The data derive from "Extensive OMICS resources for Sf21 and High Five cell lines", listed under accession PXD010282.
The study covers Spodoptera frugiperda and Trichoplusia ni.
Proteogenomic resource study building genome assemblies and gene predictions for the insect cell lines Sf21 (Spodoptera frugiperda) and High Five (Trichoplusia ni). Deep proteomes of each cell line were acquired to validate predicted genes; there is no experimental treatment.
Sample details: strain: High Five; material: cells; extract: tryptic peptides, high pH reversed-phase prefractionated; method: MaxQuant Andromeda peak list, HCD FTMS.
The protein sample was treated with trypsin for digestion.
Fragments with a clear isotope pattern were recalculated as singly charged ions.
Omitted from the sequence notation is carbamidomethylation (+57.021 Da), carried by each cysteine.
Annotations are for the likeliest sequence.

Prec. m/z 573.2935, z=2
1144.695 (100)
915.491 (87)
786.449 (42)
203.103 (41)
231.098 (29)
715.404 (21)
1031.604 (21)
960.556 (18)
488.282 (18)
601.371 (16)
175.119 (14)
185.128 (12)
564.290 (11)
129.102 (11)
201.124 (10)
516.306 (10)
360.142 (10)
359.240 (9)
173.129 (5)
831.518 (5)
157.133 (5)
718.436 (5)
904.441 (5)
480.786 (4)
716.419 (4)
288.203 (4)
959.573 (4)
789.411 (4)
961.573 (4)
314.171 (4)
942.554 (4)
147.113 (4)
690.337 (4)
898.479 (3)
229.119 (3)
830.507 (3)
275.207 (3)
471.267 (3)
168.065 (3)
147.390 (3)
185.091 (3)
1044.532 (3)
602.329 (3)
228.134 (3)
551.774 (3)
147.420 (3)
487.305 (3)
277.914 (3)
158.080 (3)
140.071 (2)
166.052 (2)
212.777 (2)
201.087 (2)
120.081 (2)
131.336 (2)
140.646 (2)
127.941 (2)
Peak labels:
m/z 157.133: AL-CO internal
m/z 175.119: y1
m/z 185.128: AL internal
m/z 201.087: EA internal
m/z 203.103: a2
m/z 228.134: NL internal
m/z 231.098: b2
m/z 288.203: y2
m/z 314.171: LEA internal
m/z 359.240: y3
m/z 360.142: b3
m/z 488.282: y4
m/z 564.290: precursor-H2O 2+
m/z 601.371: y5
m/z 715.404: y6
m/z 786.449: y7
m/z 915.491: y8
m/z 1044.532: y9
Sequence: TEEANLEALR, secure, 99%
PTMs: none | Matched intensity: 54% | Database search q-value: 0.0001 | Protein match: cysteine--tRNA ligase (LOC113505774, A0A7E5WVS1) | Position in protein: 382-391 | Measured neutral mass: 1144.572 Da | Order not fixed by the main ion series: none